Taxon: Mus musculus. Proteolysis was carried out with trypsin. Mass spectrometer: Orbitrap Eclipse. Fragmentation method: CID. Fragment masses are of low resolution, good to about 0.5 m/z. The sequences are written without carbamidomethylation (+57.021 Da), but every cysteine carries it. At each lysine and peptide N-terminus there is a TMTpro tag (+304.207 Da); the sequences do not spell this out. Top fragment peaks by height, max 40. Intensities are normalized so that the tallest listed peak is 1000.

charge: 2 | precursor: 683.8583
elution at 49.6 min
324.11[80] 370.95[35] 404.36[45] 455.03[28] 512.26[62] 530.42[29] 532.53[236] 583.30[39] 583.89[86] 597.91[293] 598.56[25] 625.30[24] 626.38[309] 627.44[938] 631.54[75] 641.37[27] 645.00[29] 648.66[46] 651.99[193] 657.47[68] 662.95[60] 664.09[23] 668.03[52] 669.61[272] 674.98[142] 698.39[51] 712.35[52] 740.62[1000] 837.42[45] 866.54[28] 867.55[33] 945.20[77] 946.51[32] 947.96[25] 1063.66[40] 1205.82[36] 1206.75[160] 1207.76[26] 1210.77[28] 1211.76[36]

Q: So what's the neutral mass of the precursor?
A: By the relation M = (m/z − 1.00728) × 2, M is 1365.702 Da.

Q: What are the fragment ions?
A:
* 404.36 = b1+
* 512.26 = y5-H2O+
* 530.42 = y5+
* 532.53 = b2+
* 597.91 = b8++
* 626.38 = b9++
* 627.44 = y6+
* 641.37 = a3+
* 669.61 = b3+
* 674.98 = precursor-H2O++
* 698.39 = y7+
* 740.62 = b4+
* 837.42 = b5+
* 946.51 = y9-NH3+
* 1063.66 = b7+

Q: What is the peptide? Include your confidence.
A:
1. VQHAPPEMGP: 0.99

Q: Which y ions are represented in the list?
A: y5, y6 and y7.